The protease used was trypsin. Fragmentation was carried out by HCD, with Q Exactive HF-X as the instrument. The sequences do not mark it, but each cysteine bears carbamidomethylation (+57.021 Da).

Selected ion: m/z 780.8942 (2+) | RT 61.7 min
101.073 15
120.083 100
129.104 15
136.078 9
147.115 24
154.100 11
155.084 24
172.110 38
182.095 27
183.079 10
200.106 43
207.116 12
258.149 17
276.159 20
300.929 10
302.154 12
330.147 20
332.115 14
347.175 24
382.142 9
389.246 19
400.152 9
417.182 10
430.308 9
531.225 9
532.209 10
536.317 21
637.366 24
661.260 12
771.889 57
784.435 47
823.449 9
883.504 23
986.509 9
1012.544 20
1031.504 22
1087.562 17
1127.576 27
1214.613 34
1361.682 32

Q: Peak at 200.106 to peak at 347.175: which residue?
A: The gap is 147.069, which matches phenylalanine (F), residue mass 147.068.

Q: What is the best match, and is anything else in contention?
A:
1) QAFSDEVFTFLEK | high, 99%

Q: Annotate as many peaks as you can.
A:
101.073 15 a1
120.083 100 F immonium
129.104 15 y1-H2O
136.078 9 ?
147.115 24 y1
154.100 11 ?
155.084 24 ?
172.110 38 a2
182.095 27 b2-H2O
183.079 10 b2-NH3
200.106 43 b2
207.116 12 ?
258.149 17 y2-H2O
276.159 20 y2
300.929 10 ?
302.154 12 ?
330.147 20 b3-NH3
332.115 14 internal-SDE
347.175 24 b3
382.142 9 ?
389.246 19 y3
400.152 9 ?
417.182 10 b4-NH3
430.308 9 ?
531.225 9 b5-H2O
532.209 10 b5-NH3
536.317 21 y4
637.366 24 y5
661.260 12 b6-NH3
771.889 57 parent-H2O^2+
784.435 47 y6
823.449 9 ?
883.504 23 y7
986.509 9 ?
1012.544 20 y8
1031.504 22 ?
1087.562 17 ?
1127.576 27 y9
1214.613 34 y10
1361.682 32 y11

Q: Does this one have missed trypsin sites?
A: No missed cleavages.

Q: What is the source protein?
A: Tryptophan synthase alpha chain (trpA, A0A2X0QID5, Brochothrix thermosphacta), residues 177 to 189.